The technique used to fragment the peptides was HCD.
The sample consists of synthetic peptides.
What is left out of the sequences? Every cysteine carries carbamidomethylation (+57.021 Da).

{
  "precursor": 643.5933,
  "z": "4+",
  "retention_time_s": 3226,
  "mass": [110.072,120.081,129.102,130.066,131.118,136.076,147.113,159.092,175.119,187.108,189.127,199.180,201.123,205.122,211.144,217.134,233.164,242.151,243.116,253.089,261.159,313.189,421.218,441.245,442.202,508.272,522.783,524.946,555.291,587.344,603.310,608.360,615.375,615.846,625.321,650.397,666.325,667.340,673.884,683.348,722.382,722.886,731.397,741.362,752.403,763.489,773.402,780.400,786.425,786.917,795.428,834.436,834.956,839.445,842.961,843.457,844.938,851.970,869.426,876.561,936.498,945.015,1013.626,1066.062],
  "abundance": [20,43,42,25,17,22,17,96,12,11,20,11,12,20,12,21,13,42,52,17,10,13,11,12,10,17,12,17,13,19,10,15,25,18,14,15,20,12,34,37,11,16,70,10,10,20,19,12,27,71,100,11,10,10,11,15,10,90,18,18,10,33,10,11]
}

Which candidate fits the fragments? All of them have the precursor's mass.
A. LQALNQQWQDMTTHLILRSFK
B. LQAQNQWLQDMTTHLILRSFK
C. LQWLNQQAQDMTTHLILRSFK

It is B, LQAQNQWLQDMTTHLILRSFK. Matches among the b and y ions: 11 for A, 18 for B and 10 for C.

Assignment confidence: 99%
What each peak is: {"110.072": "immonium H", "120.081": "immonium F", "129.102": "y1-H2O", "147.113": "y1", "159.092": "immonium W", "242.151": "b2", "313.189": "b3", "441.245": "b4", "442.202": "internal QAQN", "555.291": "b5", "608.360": "y10²⁺", "650.397": "y5", "666.325": "b6-NH3", "673.884": "y11²⁺", "683.348": "b6", "722.382": "y12-H2O²⁺", "722.886": "y12-NH3²⁺", "731.397": "y12²⁺", "763.489": "y6", "786.425": "y13-H2O²⁺", "786.917": "y13-NH3²⁺", "795.428": "y13²⁺", "842.961": "y14-H2O²⁺", "843.457": "y14-NH3²⁺", "851.970": "y14²⁺", "869.426": "b7", "876.561": "y7", "936.498": "y15-NH3²⁺", "945.015": "y15²⁺", "1013.626": "y8", "1066.062": "y17²⁺"}